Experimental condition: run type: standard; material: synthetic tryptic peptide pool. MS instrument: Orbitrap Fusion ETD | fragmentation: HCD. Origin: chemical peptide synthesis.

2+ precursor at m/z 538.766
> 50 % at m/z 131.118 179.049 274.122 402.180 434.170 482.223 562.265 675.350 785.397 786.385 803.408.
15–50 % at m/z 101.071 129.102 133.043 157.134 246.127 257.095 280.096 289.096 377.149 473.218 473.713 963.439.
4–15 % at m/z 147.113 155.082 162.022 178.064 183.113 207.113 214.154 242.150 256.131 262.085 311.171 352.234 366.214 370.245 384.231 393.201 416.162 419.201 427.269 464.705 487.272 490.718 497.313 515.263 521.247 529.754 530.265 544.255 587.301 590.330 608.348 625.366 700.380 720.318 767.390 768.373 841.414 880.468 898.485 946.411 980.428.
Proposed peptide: LC(+57.02)QLKGPTC(+57.02) - confident
Chemical formula: C44H77N13O14S2; Calculated mass: 1075.5154 Da; Share of listed intensity explained: 77%; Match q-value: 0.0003; Stretches of unproven order: none
Labelled peaks: 179.049 y1 +C(+57.02); 280.096 y2 +T; 377.149 y3 +P; 434.170 y4 +G; 562.265 y5 +K; 675.350 y6 +L; 803.408 y7 +Q; 963.439 y8 +C(+57.02); 482.223 y8(2+); 274.122 b2 +LC(+57.02); 402.180 b3 +Q; 515.263 b4 +L; 700.380 b6 +KG; 898.485 b8 +PT; 262.085 y2-H2O; 416.162 y4-H2O; 544.255 y5-H2O; 785.397 y7-H2O; 786.385 y7-NH3; 393.201 y7-H2O(2+); 946.411 y8-NH3; 473.218 y8-H2O(2+); 473.713 y8-NH3(2+); 880.468 b8-H2O; 246.127 a2; 487.272 a4; 155.082 int. GP; 214.154 int. QL-CO; 242.150 int. QL; 256.131 int. GPT; 289.096 int. C(+57.02)Q; 370.245 int. QLK; 427.269 int. QLKG; 101.071 immonium Q; 133.043 immonium C(cam)